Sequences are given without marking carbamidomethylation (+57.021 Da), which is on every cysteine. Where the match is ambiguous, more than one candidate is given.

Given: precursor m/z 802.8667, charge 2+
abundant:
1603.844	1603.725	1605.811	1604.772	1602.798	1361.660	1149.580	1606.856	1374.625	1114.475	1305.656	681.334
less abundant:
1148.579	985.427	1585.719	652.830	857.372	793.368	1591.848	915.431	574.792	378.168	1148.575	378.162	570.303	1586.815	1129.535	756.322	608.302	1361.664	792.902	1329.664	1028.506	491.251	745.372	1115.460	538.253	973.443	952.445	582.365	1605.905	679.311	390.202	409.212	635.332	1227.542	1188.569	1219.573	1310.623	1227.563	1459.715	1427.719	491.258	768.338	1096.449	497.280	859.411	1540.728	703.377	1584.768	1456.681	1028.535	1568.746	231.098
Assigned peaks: b2 231.098 | b3 378.168 | y3 409.212 | b4 491.251 | y4 538.253 | y11-NH3++ 679.311 | y6 756.322 | y7 857.372 | y8 985.427 | y9-H2O 1096.449 | y9 1114.475 | y10 1227.563 | y11-CH4SO 1310.623 | y11 1374.625
Possible sequences:
- TEFLEQTM(+15.99)AEDFK - very strong, 99%
PTMs: oxidation on M8
Mass error: +7.0 ppm
Share of listed intensity explained: 16%
Bond coverage: 8 of 12
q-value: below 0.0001
Species: Chryseobacterium nematophagum
Neutral mass: 1603.719 Da
Order not shown by the fragments: T1-E2, M8-A9, D11-K13

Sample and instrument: The sample derives from Chryseobacterium nematophagum. Recorded for this sample: material: culture supernatant (secreted proteins); time: overnight culture; extract: TCA precipitation. Cleavage enzyme: trypsin. The instrument in this experiment was timsTOF HT.